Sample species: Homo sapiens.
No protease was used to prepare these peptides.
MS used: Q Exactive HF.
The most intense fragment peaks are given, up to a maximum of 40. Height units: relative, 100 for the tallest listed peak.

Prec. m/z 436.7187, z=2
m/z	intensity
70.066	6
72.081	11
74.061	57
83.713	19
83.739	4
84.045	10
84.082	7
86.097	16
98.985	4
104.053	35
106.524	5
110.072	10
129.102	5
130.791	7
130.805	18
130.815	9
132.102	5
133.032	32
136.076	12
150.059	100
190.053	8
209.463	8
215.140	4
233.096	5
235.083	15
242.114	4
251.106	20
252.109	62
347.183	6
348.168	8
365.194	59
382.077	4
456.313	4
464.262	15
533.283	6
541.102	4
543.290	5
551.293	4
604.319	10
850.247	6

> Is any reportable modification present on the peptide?
None to report.

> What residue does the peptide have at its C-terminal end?
Methionine, i.e. M.

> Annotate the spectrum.
y1 +M = 150.06, y2 +T = 251.11, b2 +NH = 252.11, b3 +L = 365.19, b4 +V = 464.26, b5 +S = 551.29, y2-H2O = 233.10, b2-NH3 = 235.08, b3-H2O = 347.18, b3-NH3 = 348.17, b5-H2O = 533.28, b6-H2O = 604.32, immonium V = 72.08, immonium T = 74.06, immonium L/I = 86.10, immonium M = 104.05, immonium H = 110.07

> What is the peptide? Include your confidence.
NHLVSATM, probability 99%

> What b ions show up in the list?
b2, b3, b4 and b5.

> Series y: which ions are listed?
y1 and y2.